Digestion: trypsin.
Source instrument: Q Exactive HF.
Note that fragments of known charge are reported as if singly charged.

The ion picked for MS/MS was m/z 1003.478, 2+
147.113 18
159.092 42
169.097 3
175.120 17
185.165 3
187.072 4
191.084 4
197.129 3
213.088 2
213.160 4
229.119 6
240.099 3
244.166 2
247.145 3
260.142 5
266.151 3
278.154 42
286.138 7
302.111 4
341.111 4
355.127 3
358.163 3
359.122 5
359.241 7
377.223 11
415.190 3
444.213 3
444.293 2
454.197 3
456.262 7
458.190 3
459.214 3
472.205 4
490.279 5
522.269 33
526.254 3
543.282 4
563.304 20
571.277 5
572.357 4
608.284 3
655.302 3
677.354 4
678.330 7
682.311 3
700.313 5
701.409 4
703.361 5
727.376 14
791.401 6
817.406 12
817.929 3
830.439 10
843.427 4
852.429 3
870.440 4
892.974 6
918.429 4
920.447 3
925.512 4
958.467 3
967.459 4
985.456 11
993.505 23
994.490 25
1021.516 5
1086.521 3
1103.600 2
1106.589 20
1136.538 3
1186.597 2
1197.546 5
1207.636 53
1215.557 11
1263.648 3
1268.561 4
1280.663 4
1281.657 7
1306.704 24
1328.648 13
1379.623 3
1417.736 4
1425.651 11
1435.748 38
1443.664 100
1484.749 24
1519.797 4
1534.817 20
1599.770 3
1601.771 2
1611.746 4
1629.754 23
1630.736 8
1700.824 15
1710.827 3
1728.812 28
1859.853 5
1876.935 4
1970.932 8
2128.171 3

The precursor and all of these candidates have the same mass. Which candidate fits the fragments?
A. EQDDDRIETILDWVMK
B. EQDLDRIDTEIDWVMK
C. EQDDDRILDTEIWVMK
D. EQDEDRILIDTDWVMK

B
Ion types: b and y; matched: 15 for A, 22 for B, 12 for C and 12 for D.

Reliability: high, 99%
Annotation:
147.113 y1
159.092 Imm-W
229.119 DL internal
240.099 b2-H2O
260.142 y2-H2O
278.154 y2
355.127 b3-H2O
358.163 EID internal
377.223 y3
472.205 QDLD internal
563.304 y4
608.284 b10(2+)
678.330 y5
703.361 y11(2+)
791.401 y6
817.406 y13(2+)
852.429 b7-H2O
870.440 b7
920.447 y7
967.459 b8-H2O
985.456 b8
994.490 precursor-H2O(2+)
1021.516 y8
1086.521 b9
1136.538 y9
1197.546 b10-H2O
1215.557 b10
1328.648 b11
1425.651 b12-H2O
1443.664 b12
1611.746 b13-H2O
1629.754 b13
1700.824 a14
1710.827 b14-H2O
1728.812 b14
1859.853 b15
1876.935 y15